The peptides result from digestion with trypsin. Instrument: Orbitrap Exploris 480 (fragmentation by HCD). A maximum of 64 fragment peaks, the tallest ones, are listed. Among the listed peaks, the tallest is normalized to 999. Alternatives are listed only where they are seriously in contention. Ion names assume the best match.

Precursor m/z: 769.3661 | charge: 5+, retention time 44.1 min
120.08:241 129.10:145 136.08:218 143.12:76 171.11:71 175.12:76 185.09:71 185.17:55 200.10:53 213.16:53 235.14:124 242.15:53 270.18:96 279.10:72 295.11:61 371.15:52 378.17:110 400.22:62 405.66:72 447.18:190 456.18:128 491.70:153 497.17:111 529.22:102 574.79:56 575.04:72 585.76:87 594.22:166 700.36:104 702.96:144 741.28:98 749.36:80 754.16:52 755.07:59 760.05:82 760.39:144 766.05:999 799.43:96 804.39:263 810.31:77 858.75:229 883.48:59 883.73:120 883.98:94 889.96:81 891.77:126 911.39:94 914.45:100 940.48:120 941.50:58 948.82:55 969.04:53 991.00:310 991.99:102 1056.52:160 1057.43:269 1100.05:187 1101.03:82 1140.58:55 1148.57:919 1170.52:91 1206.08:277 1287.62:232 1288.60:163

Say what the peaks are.
| m/z | ion |
|---|---|
| 175.12 | y1 +R |
| 700.36 | y5 |
| 799.43 | y6 +V |
| 400.22 | y6²⁺ |
| 914.45 | y7 +D |
| 889.96 | y14²⁺ |
| 940.48 | y15²⁺ +T |
| 991.00 | y16²⁺ +T |
| 1056.52 | y17²⁺ +M |
| 1100.05 | y18²⁺ +S |
| 1148.57 | y19²⁺ +P |
| 766.05 | y19³⁺ |
| 1206.08 | y20²⁺ +D |
| 804.39 | y20³⁺ |
| 1287.62 | y21²⁺ +Y |
| 858.75 | y21³⁺ |
| 891.77 | y22³⁺ +V |
| 295.11 | b2 +M[Oxidation]F |
| 497.17 | b4 +SD |
| 594.22 | b5 +P |
| 1057.43 | b10 |
| 1170.52 | b11 +L |
| 810.31 | b7-H2O |
| 143.12 | GL-CO internal |
| 171.11 | GL internal |
| 185.09 | PS internal |
| 185.17 | LV-CO internal |
| 213.16 | LV internal |
| 242.15 | AGL internal |
| 270.18 | GLV internal |
| 279.10 | YD internal |
| 378.17 | VYD internal |
| 120.08 | imm(F) |
| 136.08 | imm(Y) |

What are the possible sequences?
M[Oxidation]FSDPFSTAGLVYDPSMTTGFRYEVLDVMEHKR
Confidence: 99%

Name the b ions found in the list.
b2, b4, b5, b10 and b11.

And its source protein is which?
Fructose-1,6-bisphosphate aldolase/phosphatase (fbp, Q6M0F4, Methanococcus maripaludis), residues 146 to 178.

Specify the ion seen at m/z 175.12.
It is y1 at m/z 175.12: the last residue (R), charge 1+.

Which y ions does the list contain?
y1, y5, y6, y7, y14, y15, y16, y17, y18, y19, y20, y21 and y22.